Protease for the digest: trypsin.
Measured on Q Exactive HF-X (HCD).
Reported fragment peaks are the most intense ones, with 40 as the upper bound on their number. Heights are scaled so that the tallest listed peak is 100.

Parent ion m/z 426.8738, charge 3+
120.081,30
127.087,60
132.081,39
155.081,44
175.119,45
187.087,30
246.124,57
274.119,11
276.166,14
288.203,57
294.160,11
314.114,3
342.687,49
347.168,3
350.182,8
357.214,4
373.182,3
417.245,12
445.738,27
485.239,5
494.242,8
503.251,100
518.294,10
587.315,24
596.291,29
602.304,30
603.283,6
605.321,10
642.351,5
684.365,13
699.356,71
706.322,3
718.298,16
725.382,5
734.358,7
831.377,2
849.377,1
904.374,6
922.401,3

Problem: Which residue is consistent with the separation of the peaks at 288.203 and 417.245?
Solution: gap=129.042; residue=glutamate (E); residue mass=129.043

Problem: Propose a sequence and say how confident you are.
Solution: SWDRESTEIR
Confidence: near certain

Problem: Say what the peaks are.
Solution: 503.251 [y8(2+)]; 288.203 [y2]; 246.124 [a2]; 175.119 [y1]; 596.291 [y9(2+)]; 445.738 [y7(2+)]; 587.315 [y5-18]; 417.245 [y3]; 274.119 [b2]; 294.160 [y5-18(2+)]; 518.294 [y4]; 605.321 [y5]; 494.242 [y8-18(2+)]; 373.182 [internal RES]

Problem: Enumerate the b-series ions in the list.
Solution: b2.

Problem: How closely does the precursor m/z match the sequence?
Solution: Theoretical m/z 426.8740; mass error -0.4 ppm.

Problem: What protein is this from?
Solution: Lymphocyte-specific helicase (Hells, Q60848), residues 39 to 48.